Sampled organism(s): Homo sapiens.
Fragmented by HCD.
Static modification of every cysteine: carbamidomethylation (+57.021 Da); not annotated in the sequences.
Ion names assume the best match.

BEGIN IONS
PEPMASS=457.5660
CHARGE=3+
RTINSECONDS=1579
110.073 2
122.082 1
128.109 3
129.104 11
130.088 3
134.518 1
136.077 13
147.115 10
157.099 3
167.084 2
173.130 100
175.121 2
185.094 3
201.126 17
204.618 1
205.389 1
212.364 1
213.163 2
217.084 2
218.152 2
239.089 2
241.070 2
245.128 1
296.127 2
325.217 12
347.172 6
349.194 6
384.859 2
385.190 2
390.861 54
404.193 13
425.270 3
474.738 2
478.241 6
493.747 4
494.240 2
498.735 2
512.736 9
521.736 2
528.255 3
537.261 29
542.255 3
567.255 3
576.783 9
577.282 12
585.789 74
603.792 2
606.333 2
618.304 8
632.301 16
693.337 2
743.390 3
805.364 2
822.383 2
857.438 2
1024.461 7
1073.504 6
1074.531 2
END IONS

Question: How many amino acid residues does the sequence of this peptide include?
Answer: It contains 12 residues.

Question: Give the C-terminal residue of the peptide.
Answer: K, that is, lysine.

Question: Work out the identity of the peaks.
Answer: immonium H at 110.073, y1-H2O at 129.104, y1-NH3 at 130.088, y1 at 147.115, internal-PS-CO at 157.099, internal-PS-H2O at 167.084, a2 at 173.130, internal-PS at 185.094, b2 at 201.126, internal-SE at 217.084, y2 at 218.152, y3 at 349.194, y10(3+) at 390.861, y4 at 478.241, y8(2+) at 493.747, y9-H2O(2+) at 528.255, y9(2+) at 537.261, y10-H2O(2+) at 576.783, b10(2+) at 577.282, y10(2+) at 585.789, b11-H2O(2+) at 603.792, y5 at 606.333, internal-PSENHK at 693.337, y6 at 743.390, y7 at 857.438, y9 at 1073.504

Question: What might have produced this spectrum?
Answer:
  SLPSENHKEMAK (confident, 99%)